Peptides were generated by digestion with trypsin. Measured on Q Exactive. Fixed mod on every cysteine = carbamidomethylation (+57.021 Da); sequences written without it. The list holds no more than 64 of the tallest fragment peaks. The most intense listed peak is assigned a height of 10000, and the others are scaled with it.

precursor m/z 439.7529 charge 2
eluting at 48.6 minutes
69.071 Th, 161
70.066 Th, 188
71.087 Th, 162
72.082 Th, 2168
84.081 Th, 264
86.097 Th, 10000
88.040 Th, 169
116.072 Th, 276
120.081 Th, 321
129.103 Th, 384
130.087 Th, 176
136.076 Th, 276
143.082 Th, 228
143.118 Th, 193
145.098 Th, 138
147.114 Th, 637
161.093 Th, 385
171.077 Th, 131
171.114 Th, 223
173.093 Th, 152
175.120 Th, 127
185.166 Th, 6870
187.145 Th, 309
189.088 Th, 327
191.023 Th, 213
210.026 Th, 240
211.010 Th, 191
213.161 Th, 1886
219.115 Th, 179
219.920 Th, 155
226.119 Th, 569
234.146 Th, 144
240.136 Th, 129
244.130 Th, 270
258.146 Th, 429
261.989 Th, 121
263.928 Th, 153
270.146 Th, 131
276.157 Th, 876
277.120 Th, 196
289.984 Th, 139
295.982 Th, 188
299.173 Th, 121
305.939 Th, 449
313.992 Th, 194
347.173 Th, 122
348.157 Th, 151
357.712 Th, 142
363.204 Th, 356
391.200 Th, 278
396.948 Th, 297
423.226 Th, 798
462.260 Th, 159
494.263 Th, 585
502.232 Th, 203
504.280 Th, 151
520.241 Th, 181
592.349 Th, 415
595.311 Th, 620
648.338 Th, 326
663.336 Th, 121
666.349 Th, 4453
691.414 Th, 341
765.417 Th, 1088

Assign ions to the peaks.
immonium L/I 86.097
a2+ 185.166
y6+ 666.349
immonium V 72.082
b2+ 213.161
y7+ 765.417
y2+ 276.157
y3+ 423.226
y1+ 147.114
y5+ 595.311
y4+ 494.263
int(ATA-H2O) 226.119
y2-H2O+ 258.146
y1-H2O+ 129.103
y6-H2O+ 648.338
immonium F 120.081
int(ATAF) 391.200
int(ATA) 244.130
immonium K-NH3 84.081
int(VA) 171.114
int(FE) 277.120
int(VA-CO) 143.118
int(AF) 219.115
y1-NH3+ 130.087
int(AT) 173.093
int(AFE) 348.157
int(AT-CO) 145.098

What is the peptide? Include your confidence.
IVATAFEK [99%]

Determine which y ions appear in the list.
y1, y2, y3, y4, y5, y6 and y7.

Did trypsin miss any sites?
There are none.